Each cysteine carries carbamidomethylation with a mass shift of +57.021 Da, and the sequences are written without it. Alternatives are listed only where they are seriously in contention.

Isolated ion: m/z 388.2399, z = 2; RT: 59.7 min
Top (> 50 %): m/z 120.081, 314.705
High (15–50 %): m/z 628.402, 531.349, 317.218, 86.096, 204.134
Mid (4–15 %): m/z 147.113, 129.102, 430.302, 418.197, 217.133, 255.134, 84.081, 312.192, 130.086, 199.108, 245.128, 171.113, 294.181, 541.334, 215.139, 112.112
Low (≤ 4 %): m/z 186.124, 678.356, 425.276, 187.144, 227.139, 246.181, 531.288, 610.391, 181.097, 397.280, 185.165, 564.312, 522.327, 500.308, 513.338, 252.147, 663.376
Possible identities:
- FPTLLGK: very high, 99%
Calculated mass: 774.4640 Da; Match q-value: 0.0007; Species: Entamoeba histolytica
Peak annotations:
y1 147.113
y2 204.134
y3 317.218
y4 430.302
y5 531.349
y6 628.402
y6++ 314.705
b2 245.128
y1-H2O 129.102
y1-NH3 130.086
y2-H2O 186.124
y5-H2O 513.338
y6-H2O 610.391
a2 217.133
internal LG 171.113
internal PT-H2O 181.097
internal TL-CO 187.144
internal PT 199.108
internal TL 215.139
internal PTL-H2O 294.181
internal PTL 312.192
internal PTLL 425.276
imm K-NH3 84.081
imm L/I 86.096
imm F 120.081

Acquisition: Origin (species): Entamoeba histolytica HM-1:IMSS. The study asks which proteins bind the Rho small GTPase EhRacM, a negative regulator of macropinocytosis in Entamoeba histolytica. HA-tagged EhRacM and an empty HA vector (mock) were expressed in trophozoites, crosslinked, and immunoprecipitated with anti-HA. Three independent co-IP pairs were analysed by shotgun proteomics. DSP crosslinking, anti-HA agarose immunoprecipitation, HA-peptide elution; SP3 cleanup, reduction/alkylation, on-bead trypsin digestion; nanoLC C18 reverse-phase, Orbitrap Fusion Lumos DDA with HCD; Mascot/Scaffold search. Conditions of this sample: strain: HM-1:IMSS; material: trophozoites; genotype: empty vector (pEhEx-HA mock); treatment: DSP crosslinking; medium: BIS medium; extract: anti-HA co-immunoprecipitation eluate. Proteolysis: trypsin. Instrument used: Orbitrap Fusion Lumos.